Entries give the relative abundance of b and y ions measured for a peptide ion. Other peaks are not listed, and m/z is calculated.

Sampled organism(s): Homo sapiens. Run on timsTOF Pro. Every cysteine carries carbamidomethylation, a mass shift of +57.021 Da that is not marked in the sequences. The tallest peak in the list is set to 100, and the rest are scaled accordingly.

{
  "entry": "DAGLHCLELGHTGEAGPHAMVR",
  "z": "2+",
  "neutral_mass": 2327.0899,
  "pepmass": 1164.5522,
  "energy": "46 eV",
  "Mz": [274.1874, 494.2358, 767.3505, 838.4352, 1009.4772, 1024.4993, 1304.6052, 1319.6273],
  "rel_int": [50, 76, 42, 16, 81, 39, 100, 23],
  "ann": ["y2", "b5", "b7", "y8", "b9", "y10", "b12", "y13"]
}

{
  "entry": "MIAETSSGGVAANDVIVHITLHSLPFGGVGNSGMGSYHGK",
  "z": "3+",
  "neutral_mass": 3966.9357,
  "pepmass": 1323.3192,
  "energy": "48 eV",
  "Mz": [445.2115, 546.2592, 633.2913, 776.3541, 777.3447, 933.4346, 1109.0703, 1209.1283, 1283.1552, 1332.6893, 1516.7312],
  "rel_int": [100, 38, 38, 41, 82, 61, 18, 46, 39, 16, 38],
  "ann": ["b4", "b5", "b6", "y16++", "b8", "b10", "b22++", "b24++", "y25++", "y26++", "b16"]
}

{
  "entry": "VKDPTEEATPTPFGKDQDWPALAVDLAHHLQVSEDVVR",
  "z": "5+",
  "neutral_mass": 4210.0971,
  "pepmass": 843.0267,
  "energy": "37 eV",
  "Mz": [228.1707, 488.2827, 591.3173, 751.9073, 799.3832, 809.4208, 858.9550, 894.4736, 921.4494, 951.0156, 978.9629, 986.5342, 1072.0026, 1169.5685, 1181.6273, 1212.5895],
  "rel_int": [58, 92, 100, 69, 19, 71, 73, 64, 24, 93, 81, 100, 88, 17, 17, 44],
  "ann": ["b2", "y4", "y10++", "y13++", "b7", "y14++", "y15++", "y16++", "b17++", "y17++", "b18++", "y18++", "b19++", "b11", "y10", "b22++"]
}

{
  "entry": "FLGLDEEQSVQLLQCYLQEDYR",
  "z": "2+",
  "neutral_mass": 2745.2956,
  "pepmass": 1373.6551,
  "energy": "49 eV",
  "Mz": [338.1823, 453.2092, 546.2922, 675.3348, 710.3104, 823.3945, 932.4360, 1146.4884],
  "rel_int": [50, 22, 74, 63, 100, 24, 26, 24],
  "ann": ["y2", "y3", "b5", "b6", "y5", "y6", "b8", "y8"]
}

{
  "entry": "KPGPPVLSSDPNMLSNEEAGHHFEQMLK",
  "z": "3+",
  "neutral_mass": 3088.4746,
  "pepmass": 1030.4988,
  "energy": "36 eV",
  "Mz": [226.1550, 380.2292, 391.2374, 519.2960, 795.4069, 828.8754, 885.4174, 978.5255, 982.4751, 1056.4855, 1148.0448, 1286.1002, 1432.6708, 1455.6686],
  "rel_int": [77, 48, 32, 100, 71, 30, 74, 58, 34, 79, 16, 33, 15, 30],
  "ann": ["b2", "b4", "y3", "y4", "y6", "y14++", "y15++", "b10", "b19++", "y18++", "b22++", "b24++", "y26++", "y12"]
}